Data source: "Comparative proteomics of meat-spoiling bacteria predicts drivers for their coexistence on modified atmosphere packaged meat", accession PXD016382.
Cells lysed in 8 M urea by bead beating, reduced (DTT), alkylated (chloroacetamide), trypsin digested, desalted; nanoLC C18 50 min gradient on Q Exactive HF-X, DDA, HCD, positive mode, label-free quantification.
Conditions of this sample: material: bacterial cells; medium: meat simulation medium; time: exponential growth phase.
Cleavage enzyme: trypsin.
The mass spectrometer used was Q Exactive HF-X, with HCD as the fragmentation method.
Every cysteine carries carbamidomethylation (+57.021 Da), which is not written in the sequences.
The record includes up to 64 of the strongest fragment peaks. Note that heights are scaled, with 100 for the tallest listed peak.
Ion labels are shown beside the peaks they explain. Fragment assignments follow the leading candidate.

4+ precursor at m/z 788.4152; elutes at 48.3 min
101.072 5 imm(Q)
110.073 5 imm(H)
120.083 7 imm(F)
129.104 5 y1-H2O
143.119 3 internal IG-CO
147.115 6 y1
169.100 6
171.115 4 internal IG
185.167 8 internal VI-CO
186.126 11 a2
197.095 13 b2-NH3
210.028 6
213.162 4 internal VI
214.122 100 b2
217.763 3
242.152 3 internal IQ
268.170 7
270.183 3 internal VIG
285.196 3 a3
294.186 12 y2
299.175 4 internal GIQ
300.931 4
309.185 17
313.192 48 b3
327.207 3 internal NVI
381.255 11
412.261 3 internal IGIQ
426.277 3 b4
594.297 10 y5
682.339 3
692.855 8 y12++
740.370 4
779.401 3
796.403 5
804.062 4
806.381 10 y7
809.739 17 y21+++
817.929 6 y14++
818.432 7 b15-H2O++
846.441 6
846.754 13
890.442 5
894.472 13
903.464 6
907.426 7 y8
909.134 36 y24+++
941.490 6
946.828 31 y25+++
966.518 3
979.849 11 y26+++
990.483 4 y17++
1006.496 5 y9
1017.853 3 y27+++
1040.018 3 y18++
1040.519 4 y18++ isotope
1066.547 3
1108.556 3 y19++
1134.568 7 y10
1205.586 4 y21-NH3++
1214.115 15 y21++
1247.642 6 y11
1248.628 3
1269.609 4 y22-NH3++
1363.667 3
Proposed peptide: VNVIGIQPNHVETDHLHLQVTPDNGEFK
Conf.: 0.99
Next best: none
Mods: none | Chemical formula: C139H216N40O44 | Precursor mass error: +13.4 ppm | Matched intensity: 77% | Bonds covered: 18 of 27 | Order not fixed by the main ion series: G5-Q7, P8-N9, E12-D14, H15-L16, P22-D23, N24-E26